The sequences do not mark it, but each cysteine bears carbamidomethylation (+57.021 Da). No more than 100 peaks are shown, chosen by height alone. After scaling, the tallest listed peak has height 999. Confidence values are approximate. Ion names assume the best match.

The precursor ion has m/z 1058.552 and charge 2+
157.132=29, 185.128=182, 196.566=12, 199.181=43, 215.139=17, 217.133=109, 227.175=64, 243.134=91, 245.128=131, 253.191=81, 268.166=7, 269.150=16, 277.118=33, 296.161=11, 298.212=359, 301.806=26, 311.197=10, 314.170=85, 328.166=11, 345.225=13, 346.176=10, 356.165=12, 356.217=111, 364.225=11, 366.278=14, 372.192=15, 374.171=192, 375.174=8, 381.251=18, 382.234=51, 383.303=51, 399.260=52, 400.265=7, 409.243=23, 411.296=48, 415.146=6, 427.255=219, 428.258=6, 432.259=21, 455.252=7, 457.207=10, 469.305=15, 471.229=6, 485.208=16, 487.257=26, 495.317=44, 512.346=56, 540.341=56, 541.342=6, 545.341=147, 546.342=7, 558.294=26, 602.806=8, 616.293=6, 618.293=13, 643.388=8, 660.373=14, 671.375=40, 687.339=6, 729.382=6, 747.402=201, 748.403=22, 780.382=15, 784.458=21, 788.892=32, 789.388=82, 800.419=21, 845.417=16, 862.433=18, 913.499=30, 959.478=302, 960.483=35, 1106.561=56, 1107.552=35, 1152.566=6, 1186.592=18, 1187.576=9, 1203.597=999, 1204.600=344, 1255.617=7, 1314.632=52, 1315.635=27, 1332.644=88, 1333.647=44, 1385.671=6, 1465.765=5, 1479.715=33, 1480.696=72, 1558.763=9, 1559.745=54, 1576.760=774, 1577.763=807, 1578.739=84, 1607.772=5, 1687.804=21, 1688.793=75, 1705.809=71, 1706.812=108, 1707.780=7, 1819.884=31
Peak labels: 157.13 a2, 185.13 b2, 199.18 int LL-CO, 215.14 int LE-CO, 217.13 int PF-CO, 227.18 int LL, 243.13 int LE, 245.13 int PF, 277.12 int FE, 298.21 b3, 345.23 y3, 356.22 int LLE, 374.17 int EPF, 375.17 int EPF M+1, 383.30 a4, 411.30 b4, 415.15 int PDSD, 427.26 int ALLE, 428.26 int ALLE M+1, 432.26 y4, 457.21 int PFPD, 487.26 int LEPF, 512.35 a5, 540.34 b5, 541.34 b5 M+1, 545.34 y5, 546.34 y5 M+1, 618.29 int PFEPF, 660.37 y6, 729.38 y7-H2O, 747.40 y7, 748.40 y7 M+1, 780.38 y14-NH3(2+), 784.46 b7, 788.89 y14(2+), 862.43 y8, 913.50 b8, 959.48 y9, 960.48 y9 M+1, 1106.56 y10, 1186.59 y11-NH3, 1203.60 y11, 1204.60 y11 M+1, 1314.63 y12-H2O, 1315.64 y12-H2O M+1, 1332.64 y12, 1333.65 y12 M+1, 1479.72 y13, 1558.76 y14-H2O, 1559.75 y14-NH3, 1576.76 y14, 1577.76 y14 M+1, 1687.80 y15-H2O, 1688.79 y15-NH3, 1705.81 y15, 1706.81 y15 M+1
What it could be:
- LALLEPFEPFPDSDLSGLR - 0.99
Modifications: none
Formula: C98H150N22O30
Monoisotopic mass: 2115.0888 Da
Share of listed intensity explained: 86%
Source protein: Aconitate hydratase, mitochondrial (SMACR_05601, A0A8S8ZDA9)
Organism: Sordaria macrospora
Measured neutral mass: 2115.089 Da

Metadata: Sample from Sordaria macrospora. Recorded for this sample: strain: R19027 (wild type); genotype: wild type; genome: PRJNA391581; material: mycelium; time: 7 days; medium: BMM liquid medium; method: trypsin digestion, pH 8. Digest: trypsin.